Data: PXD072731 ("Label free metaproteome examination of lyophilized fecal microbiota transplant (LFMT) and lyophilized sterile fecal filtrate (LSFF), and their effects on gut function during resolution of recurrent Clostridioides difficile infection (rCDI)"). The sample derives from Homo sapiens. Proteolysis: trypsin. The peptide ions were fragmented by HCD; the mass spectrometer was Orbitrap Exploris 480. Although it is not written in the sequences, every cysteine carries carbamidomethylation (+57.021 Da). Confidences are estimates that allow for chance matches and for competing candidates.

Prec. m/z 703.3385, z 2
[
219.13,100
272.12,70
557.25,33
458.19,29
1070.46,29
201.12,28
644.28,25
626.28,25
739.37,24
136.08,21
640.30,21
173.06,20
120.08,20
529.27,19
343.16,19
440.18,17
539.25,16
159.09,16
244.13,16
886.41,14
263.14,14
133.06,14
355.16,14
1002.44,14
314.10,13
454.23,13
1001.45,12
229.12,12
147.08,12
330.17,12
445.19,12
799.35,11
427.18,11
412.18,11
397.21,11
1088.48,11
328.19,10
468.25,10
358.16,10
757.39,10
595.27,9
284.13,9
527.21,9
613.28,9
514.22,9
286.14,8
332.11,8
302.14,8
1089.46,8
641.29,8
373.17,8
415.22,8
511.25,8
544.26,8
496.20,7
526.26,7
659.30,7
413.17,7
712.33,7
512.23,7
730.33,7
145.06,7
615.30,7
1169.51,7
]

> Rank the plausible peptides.
DGVADVSIEDSVIS
Estimated probability: 99%

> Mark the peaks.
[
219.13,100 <y_2>
272.12,70 <b_3>
557.25,33 <b_6>
458.19,29 <b_5>
1070.46,29 <b_11-H2O>
201.12,28 <y_2-H2O>
644.28,25 <b_7>
626.28,25 <b_7-H2O>
739.37,24 <b_8-H2O>
136.08,21 <unknown>
640.30,21 <unknown>
173.06,20 <b_2>
120.08,20 <unknown>
529.27,19 <unknown>
343.16,19 <b_4>
440.18,17 <b_5-H2O>
539.25,16 <b_6-H2O>
159.09,16 <unknown>
244.13,16 <a_3>
886.41,14 <b_9>
263.14,14 <unknown>
133.06,14 <unknown>
355.16,14 <unknown>
1002.44,14 <unknown>
314.10,13 <internal EDS-H2O>
454.23,13 <unknown>
1001.45,12 <b_10>
229.12,12 <unknown>
147.08,12 <unknown>
330.17,12 <internal SIE>
445.19,12 <internal SIED>
799.35,11 <unknown>
427.18,11 <unknown>
412.18,11 <unknown>
397.21,11 <unknown>
1088.48,11 <b_11>
328.19,10 <unknown>
468.25,10 <unknown>
358.16,10 <internal IED>
757.39,10 <b_8>
595.27,9 <unknown>
284.13,9 <internal DVS-H2O>
527.21,9 <unknown>
613.28,9 <unknown>
514.22,9 <unknown>
286.14,8 <internal VAD>
332.11,8 <internal EDS>
302.14,8 <internal DVS>
1089.46,8 <unknown>
641.29,8 <unknown>
373.17,8 <internal ADVS>
415.22,8 <internal DVSI>
511.25,8 <unknown>
544.26,8 <unknown>
496.20,7 <unknown>
526.26,7 <unknown>
659.30,7 <unknown>
413.17,7 <unknown>
712.33,7 <unknown>
512.23,7 <unknown>
730.33,7 <unknown>
145.06,7 <a_2>
615.30,7 <unknown>
1169.51,7 <unknown>
]

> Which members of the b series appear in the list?
b2, b3, b4, b5, b6, b7, b8, b9, b10 and b11.

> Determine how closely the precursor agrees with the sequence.
Computed m/z 703.3383, giving +0.3 ppm error.

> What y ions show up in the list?
y2.

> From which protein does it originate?
Superoxide dismutase [Cu-Zn] (SOD1, P00441), residues 93 to 106.